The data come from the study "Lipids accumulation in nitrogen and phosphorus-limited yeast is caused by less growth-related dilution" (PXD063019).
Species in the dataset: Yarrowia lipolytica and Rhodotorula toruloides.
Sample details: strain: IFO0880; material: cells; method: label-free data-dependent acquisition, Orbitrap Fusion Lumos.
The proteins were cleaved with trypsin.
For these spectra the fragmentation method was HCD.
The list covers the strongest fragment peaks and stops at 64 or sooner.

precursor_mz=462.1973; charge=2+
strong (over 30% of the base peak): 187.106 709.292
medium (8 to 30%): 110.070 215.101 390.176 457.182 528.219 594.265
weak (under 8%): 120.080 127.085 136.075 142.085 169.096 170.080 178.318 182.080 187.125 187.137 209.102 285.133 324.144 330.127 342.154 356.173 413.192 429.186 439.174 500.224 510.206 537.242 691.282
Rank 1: DVDGFHAY (0.99)
Modified residues: none | Formula: C42H54N10O14 | Theoretical neutral mass: 922.3821 Da | Intensity explained: 82% | Cleavages seen: 5 of 7 | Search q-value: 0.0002 | Peptide ends: one end was not made by the enzyme
Peak assignments:
110.070 immonium H
120.080 immonium F
136.075 immonium Y
182.080 y1+
187.106 a2+
209.102 internal HA
215.101 b2+
285.133 internal FH
330.127 b3+
342.154 internal GFH
390.176 y3+
413.192 internal GFHA
457.182 internal DGFH
537.242 y4+
594.265 y5+
691.282 y6-H2O+
709.292 y6+